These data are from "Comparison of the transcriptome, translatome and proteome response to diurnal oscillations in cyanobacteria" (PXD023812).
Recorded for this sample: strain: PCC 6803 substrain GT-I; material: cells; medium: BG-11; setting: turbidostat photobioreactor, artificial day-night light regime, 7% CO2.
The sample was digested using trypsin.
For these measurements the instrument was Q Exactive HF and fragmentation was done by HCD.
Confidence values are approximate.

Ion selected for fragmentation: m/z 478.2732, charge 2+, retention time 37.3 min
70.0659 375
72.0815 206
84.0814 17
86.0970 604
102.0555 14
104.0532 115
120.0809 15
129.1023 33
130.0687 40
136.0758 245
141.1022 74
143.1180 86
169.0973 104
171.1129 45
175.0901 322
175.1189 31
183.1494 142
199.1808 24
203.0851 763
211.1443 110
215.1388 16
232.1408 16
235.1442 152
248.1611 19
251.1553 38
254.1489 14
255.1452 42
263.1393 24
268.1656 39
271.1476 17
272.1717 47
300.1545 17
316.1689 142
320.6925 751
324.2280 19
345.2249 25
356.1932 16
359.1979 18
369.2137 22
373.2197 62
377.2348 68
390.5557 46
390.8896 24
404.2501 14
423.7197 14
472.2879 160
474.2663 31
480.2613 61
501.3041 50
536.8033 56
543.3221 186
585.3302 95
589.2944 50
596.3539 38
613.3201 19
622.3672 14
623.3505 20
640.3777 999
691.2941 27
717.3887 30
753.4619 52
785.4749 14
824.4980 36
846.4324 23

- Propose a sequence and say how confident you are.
  MALPAVTPR
How sure: secure, 99%

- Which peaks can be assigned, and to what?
  y1 at 175.1189; y2 at 272.1717; y3 at 373.2197; y4 at 472.2879; y5 at 543.3221; y6 at 640.3777; y6++ at 320.6925; y7 at 753.4619; y7++ at 377.2348; y8 at 824.4980; b2 at 203.0851; b3 at 316.1689; y2-NH3 at 255.1452; y3-NH3 at 356.1932; y6-H2O at 622.3672; y6-NH3 at 623.3505; a2 at 175.0901; internal PA-CO at 141.1022; internal AV-CO at 143.1180; internal PA at 169.0973; internal AV at 171.1129; internal LP-CO at 183.1494; internal LP at 211.1443; internal PAV at 268.1656; internal PAVT at 369.2137; P immonium at 70.0659; V immonium at 72.0815; L/I immonium at 86.0970; M immonium at 104.0532
Probable co-eluting peptide: VYPLLEKDELGR, 3+, precursor 477.93. Ions: y2 at 232.1408; b2 at 263.1393; y3 at 345.2249; y4 at 474.2663; y5 at 589.2944; y6 at 717.3887; y7 at 846.4324